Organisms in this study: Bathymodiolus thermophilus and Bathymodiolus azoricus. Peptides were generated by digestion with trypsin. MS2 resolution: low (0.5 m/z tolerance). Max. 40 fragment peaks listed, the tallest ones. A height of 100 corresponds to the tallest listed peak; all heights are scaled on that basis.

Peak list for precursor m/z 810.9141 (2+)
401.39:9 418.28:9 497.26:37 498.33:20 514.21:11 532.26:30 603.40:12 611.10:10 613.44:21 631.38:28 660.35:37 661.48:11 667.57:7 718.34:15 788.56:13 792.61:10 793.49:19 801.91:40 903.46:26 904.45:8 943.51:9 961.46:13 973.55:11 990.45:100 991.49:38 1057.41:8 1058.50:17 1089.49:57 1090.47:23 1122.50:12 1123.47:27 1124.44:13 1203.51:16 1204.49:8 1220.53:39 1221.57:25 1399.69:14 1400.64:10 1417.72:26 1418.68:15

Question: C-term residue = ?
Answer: It is lysine (K).

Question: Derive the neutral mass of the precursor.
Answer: 1619.814 Da, i.e. (m/z − 1.00728) × 2.

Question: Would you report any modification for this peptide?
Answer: None to report.

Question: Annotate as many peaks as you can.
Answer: 990.45 -> y10, 1089.49 -> y11, 801.91 -> prec-H2O^2, 1220.53 -> y12, 991.49 -> y10 M+1, 660.35 -> y7, 532.26 -> b5 or y5, 631.38 -> b6, 903.46 -> y9, 1417.72 -> b14, 1221.57 -> y12 M+1, 1090.47 -> y11 M+1, 613.44 -> b6-H2O, 1203.51 -> b12, 718.34 -> b7, 1418.68 -> b14 M+1, 1399.69 -> b14-H2O, 961.46 -> b9, 603.40 -> y6, 514.21 -> b5-H2O, 661.48 -> y7 M+1, 611.10 -> y12^2, 418.28 -> y4, 943.51 -> b9-H2O, 904.45 -> y9 M+1, 1204.49 -> b12 M+1, 667.57 -> y13^2

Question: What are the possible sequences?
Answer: SSLIMVSDQGANTLGK
Certainty: confident, 99%
Not ruled out: none found

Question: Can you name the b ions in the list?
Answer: b6, b7, b9, b12 and b14.

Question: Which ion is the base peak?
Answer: For m/z 990.45, the assignment is y10: the last 10 residues (SDQGANTLGK), charge 1+.